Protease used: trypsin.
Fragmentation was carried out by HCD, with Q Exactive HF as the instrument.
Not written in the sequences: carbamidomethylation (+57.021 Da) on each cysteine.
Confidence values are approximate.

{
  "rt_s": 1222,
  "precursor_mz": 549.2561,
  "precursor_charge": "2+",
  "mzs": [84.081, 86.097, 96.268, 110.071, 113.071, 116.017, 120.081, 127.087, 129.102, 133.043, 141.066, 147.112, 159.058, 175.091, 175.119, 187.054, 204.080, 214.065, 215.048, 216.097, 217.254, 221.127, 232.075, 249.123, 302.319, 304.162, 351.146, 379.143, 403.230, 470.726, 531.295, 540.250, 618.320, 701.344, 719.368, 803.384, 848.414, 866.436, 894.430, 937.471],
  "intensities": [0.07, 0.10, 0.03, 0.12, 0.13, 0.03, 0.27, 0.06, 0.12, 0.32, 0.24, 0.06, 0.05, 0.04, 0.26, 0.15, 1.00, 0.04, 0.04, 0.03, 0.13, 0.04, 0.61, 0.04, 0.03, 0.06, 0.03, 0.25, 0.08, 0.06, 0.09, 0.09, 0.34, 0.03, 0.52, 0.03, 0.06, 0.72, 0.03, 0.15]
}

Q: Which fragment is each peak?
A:
175.119,y(1) +R
304.162,y(2) +E
403.230,y(3) +V
618.320,y(5) +SQ
719.368,y(6) +T
866.436,y(7) +F
937.471,y(8) +A
232.075,b(2) +CA
379.143,b(3) +F
214.065,b(2)-18
133.043,a(1)
204.080,a(2)
351.146,a(3)
540.250,prec-18(2+)
216.097,int(SQ)
221.127,int(FT-28)
249.123,int(FT)
120.081,immonium F

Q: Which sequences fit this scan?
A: CAFTSQVER
Confidence: 0.99